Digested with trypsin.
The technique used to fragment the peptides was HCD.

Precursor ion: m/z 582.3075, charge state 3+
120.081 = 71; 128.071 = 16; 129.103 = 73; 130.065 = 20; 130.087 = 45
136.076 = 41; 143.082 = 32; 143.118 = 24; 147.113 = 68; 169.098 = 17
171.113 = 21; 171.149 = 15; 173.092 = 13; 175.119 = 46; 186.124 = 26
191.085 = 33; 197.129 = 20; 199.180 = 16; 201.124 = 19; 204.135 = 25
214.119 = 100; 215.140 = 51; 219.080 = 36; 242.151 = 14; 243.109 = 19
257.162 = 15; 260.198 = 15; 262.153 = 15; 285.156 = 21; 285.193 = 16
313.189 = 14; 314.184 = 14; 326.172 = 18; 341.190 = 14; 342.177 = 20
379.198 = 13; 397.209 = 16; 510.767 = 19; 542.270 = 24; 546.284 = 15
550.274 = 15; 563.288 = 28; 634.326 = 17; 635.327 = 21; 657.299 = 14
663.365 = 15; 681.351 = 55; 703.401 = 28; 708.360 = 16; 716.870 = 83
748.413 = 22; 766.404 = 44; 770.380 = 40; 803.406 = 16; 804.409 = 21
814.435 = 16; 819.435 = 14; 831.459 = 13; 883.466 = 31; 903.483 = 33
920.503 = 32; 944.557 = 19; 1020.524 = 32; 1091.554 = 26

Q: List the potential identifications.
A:
#1 GGVVAGNVAHILDSNHGK	99%

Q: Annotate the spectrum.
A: y1-H2O = 129.10 | y1-NH3 = 130.09 | y1 = 147.11 | a3 = 186.12 | y2 = 204.14 | b3 = 214.12 | int. AGN = 243.11 | int. NVA = 285.16 | a4 = 285.19 | b4 = 313.19 | y3 = 341.19 | int. VAGN = 342.18 | y9++ = 510.77 | y5 = 542.27 | y10++ = 546.28 | y6 = 657.30 | y13++ = 681.35 | y14++ = 716.87 | y15++ = 766.40 | y7 = 770.38 | y8 = 883.47 | y9 = 1020.52 | y10 = 1091.55